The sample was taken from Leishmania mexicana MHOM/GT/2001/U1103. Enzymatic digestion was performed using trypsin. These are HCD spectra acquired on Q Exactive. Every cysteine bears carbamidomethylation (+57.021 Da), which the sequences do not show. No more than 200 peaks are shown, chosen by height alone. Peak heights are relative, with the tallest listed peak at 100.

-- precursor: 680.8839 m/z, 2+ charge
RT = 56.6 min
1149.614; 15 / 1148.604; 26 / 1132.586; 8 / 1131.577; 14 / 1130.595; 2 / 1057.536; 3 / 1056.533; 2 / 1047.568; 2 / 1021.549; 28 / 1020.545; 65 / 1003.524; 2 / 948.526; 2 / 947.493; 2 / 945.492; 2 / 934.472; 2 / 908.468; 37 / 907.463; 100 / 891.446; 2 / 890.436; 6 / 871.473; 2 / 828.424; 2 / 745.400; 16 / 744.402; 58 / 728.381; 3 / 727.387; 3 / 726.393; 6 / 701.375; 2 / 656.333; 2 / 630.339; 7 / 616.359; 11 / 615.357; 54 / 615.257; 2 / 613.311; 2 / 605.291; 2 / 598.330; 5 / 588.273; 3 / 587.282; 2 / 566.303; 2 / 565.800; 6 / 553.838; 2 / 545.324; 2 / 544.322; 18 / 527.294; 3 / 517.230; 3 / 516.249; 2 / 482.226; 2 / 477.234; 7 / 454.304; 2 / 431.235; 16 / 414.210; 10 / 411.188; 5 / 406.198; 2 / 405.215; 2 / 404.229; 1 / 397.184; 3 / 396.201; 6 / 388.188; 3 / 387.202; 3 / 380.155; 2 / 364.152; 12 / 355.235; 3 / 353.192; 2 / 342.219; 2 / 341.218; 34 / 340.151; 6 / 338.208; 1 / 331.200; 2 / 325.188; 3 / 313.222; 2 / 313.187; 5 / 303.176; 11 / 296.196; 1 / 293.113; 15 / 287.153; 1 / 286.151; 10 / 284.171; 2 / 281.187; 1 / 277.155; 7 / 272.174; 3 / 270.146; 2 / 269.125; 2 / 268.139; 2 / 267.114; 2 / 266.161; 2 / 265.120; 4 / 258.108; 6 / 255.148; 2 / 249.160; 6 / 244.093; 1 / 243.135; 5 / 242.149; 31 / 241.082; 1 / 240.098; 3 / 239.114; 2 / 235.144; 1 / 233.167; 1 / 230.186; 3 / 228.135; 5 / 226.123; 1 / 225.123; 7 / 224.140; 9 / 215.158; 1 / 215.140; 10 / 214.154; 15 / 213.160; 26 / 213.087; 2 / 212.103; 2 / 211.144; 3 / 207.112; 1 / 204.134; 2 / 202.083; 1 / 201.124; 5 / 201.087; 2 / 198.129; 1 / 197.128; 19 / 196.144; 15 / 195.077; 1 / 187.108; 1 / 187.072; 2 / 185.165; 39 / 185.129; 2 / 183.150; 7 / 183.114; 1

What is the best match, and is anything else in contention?
VLQLYEALQQR (firm)

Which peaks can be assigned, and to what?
[(185.129, "AL internal"), (185.165, "a2"), (201.087, "EA internal"), (213.160, "b2"), (214.154, "LQ-CO internal"), (215.158, "LQ-CO internal+i"), (242.149, "LQ internal"), (249.160, "LY-CO internal"), (265.120, "YE-CO internal"), (277.155, "LY internal"), (286.151, "y2-NH3"), (287.153, "y2-NH3+i"), (293.113, "YE internal"), (303.176, "y2"), (313.187, "ALQ internal"), (313.222, "a3"), (341.218, "b3"), (342.219, "b3+i"), (355.235, "LQL internal"), (364.152, "YEA internal"), (388.188, "LYE-H2O internal"), (405.215, "QLY internal"), (406.198, "LYE internal"), (414.210, "y3-NH3"), (431.235, "y3"), (454.304, "b4"), (477.234, "LYEA internal"), (527.294, "y4-NH3"), (544.322, "y4"), (545.324, "y4+i"), (565.800, "y9-H2O^2"), (566.303, "y9-H2O^2+i"), (598.330, "y5-NH3"), (615.357, "y5"), (616.359, "y5+i"), (726.393, "y6-H2O"), (744.402, "y6"), (745.400, "y6+i"), (890.436, "y7-NH3"), (891.446, "y7-NH3+i"), (907.463, "y7"), (908.468, "y7+i"), (1003.524, "y8-NH3"), (1020.545, "y8"), (1021.549, "y8+i"), (1130.595, "y9-H2O"), (1131.577, "y9-NH3"), (1132.586, "y9-NH3+i"), (1148.604, "y9"), (1149.614, "y9+i")]

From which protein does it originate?
Cytoplasmic dynein 2 heavy chain 1 (LMXM_27_1750, E9AZ75), residues 2106 to 2116.

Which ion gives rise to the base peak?
m/z 907.463 corresponds to y7, i.e. the last 7 residues (YEALQQR), charge 1+.

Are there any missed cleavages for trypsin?
Count: 0.

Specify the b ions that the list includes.
b2, b3 and b4.